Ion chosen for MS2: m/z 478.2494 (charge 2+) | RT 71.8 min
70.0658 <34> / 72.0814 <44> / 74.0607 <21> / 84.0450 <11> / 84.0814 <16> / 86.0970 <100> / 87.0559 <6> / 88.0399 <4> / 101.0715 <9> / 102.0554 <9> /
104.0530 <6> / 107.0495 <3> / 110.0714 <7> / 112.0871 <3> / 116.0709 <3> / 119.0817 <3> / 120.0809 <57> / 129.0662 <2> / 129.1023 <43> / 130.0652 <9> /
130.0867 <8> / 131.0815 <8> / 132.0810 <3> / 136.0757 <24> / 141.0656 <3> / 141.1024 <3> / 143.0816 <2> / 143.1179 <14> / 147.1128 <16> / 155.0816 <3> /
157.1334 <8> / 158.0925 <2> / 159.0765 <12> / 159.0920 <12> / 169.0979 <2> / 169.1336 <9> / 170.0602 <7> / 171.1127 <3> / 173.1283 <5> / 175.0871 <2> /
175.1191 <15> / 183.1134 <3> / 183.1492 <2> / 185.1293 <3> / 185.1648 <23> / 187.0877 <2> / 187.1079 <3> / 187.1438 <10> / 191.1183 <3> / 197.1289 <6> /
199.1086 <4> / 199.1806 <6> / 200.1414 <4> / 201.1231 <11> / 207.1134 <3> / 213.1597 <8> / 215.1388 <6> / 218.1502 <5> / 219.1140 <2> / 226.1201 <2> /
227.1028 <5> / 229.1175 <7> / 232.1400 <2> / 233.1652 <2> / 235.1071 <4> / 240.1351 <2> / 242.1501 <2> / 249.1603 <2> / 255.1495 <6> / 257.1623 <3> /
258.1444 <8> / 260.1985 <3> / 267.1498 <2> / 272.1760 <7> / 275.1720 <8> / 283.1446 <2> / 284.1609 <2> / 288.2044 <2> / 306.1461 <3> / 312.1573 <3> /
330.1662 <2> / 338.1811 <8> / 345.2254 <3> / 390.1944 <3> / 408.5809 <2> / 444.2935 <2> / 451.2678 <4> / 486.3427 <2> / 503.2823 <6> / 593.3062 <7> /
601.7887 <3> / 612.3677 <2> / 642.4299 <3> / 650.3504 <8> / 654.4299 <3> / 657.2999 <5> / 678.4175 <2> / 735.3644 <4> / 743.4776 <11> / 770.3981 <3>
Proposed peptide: TGFFLDQK
Chance of being right: 99%
Precursor error: +3.3 ppm | Bond coverage: 6 of 7 | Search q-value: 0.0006 | Residues the ladder does not order: T1-G2
Fragment matches: 74.0607 [a_1] | 84.0450 [immonium Q-NH3] | 84.0814 [immonium K-NH3] | 86.0970 [immonium L/I] | 88.0399 [immonium D] | 101.0715 [immonium Q] | 120.0809 [immonium F] | 129.1023 [y_1-H2O] | 130.0867 [y_1-NH3] | 131.0815 [a_2] | 141.0656 [b_2-H2O] | 147.1128 [y_1] | 159.0765 [b_2] | 257.1623 [y_2-H2O] | 258.1444 [y_2-NH3] | 275.1720 [y_2] | 306.1461 [b_3] | 390.1944 [y_3] | 503.2823 [y_4] | 650.3504 [y_5]

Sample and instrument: Proteins were digested with trypsin.